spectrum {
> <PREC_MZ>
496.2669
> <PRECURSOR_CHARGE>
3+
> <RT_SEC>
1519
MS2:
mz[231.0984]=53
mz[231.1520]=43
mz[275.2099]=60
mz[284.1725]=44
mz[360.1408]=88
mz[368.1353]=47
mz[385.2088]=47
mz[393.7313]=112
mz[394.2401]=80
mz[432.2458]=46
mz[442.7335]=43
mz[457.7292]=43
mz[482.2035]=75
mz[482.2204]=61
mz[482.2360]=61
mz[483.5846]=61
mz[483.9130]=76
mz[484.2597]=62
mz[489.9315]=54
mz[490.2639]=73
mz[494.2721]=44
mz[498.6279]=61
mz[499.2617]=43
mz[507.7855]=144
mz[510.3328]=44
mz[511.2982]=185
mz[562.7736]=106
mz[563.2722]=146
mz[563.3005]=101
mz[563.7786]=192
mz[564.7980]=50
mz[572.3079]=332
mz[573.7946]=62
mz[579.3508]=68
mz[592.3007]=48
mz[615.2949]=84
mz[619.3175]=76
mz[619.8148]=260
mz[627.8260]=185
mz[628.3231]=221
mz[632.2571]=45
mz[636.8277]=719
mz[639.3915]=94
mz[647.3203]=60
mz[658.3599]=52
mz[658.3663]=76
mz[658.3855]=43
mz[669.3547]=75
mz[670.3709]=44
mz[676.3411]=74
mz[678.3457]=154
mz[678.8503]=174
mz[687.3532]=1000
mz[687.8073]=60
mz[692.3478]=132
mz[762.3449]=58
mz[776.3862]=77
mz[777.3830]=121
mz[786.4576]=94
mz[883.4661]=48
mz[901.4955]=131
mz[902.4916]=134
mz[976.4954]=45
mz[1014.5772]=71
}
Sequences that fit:
1. LTEELDFKLNHK - 99%
Chemical formula: C67H107N17O21; Calculated mass: 1485.7827 Da; Mass error: -2.6 ppm; Cleavages seen: 9 of 11; Measured neutral mass: 1485.779 Da; Order taken from the database: L9-N10, H11-K12
Assigned peaks:
- TE internal, 231.0984
- y2, 284.1725
- TEE internal, 360.1408
- y6 2+, 393.7313
- y7-NH3 2+, 442.7335
- precursor-H2O 3+, 490.2639
- y4-NH3, 494.2721
- y8 2+, 507.7855
- y4, 511.2982
- y9-H2O 2+, 563.3005
- y9 2+, 572.3079
- y10-H2O 2+, 627.8260
- y10-NH3 2+, 628.3231
- y10 2+, 636.8277
- y5, 639.3915
- y11-H2O 2+, 678.3457
- y11-NH3 2+, 678.8503
- y11 2+, 687.3532
- y6, 786.4576
- y7-H2O, 883.4661
- y7, 901.4955
- y7 isotope, 902.4916
- b8, 976.4954
- y8, 1014.5772

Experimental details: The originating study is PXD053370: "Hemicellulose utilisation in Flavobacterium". The biological material was derived from Flavobacterium sp. F52. Sample conditions: material: whole cells; medium: minimal A medium with glucose. The peptides result from digestion with trypsin. MS used: Orbitrap Fusion.